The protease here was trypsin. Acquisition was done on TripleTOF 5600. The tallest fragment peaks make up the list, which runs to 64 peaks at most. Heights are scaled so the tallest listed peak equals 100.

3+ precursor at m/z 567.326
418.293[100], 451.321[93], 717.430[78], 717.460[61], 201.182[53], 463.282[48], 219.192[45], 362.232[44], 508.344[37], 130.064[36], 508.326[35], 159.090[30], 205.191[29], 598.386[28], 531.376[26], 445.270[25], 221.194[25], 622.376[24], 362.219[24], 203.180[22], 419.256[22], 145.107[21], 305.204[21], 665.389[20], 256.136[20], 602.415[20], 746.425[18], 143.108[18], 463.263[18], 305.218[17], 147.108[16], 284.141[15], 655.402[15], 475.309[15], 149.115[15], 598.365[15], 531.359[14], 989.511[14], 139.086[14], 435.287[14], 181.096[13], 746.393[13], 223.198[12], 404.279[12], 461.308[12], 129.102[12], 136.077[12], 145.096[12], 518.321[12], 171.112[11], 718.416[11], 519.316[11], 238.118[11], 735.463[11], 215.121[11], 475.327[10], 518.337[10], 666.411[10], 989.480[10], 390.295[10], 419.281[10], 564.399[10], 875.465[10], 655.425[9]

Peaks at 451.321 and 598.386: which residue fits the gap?
Observed 147.065, residue mass 147.068, matched to phenylalanine (F).

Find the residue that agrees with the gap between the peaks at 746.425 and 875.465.
The distance between the peaks is 129.040, which fits the residue mass of glutamate (E), 129.043.

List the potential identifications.
1. [+304.2054]-GTPWEGGLFK[+304.2054] (prob. 99%)

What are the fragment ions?
451.321 y1
598.386 y2
362.232 b1
463.282 b2
746.425 b4
875.465 b5
989.511 b7
445.270 b2-H2O
435.287 a2
159.090 immonium W

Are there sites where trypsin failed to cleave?
There are none.

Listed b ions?
b1, b2, b4, b5 and b7.

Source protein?
UBC core domain-containing protein (A0ABI7WED8), residues 200 to 209; it is shared, with other genes numbering 1.

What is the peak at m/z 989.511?
The peak at m/z 989.511 comes from b7, that is, the first 7 residues (GTPWEGG), charge 1+.